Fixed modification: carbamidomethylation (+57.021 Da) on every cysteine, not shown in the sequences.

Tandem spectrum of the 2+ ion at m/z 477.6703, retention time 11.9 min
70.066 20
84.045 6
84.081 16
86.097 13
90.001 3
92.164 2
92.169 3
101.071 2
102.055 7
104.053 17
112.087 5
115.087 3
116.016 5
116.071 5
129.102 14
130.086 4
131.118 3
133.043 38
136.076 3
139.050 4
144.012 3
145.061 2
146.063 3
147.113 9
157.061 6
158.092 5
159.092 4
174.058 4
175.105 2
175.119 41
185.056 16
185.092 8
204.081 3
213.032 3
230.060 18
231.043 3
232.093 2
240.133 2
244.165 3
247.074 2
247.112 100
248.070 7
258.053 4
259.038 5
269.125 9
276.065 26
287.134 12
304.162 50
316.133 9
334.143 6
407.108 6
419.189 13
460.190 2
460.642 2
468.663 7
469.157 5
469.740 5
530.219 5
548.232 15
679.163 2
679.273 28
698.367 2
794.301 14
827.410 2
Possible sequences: {"CDMEDER": "secure, 99%"}
Theoretical neutral mass: 953.3219 Da | Observed mass: 953.326 Da | Residues whose order the peaks leave open: none
Fragment annotation: 175.119: y1, 304.162: y2, 419.189: y3, 548.232: y4, 679.273: y5, 794.301: y6, 276.065: b2, 407.108: b3, 158.092: y1-NH3, 287.134: y2-NH3, 530.219: y4-H2O, 258.053: b2-H2O, 133.043: a1, 248.070: a2, 468.663: parent-H2O^2, 469.157: parent-NH3^2, 247.074: DM internal, 84.045: imm(E-H2O), 102.055: imm(E), 104.053: imm(M), 112.087: imm(R-NH3)

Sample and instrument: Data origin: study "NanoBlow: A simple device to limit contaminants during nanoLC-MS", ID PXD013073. This one is from Mus musculus. The proteins were cleaved with trypsin. Acquired on Q Exactive with HCD.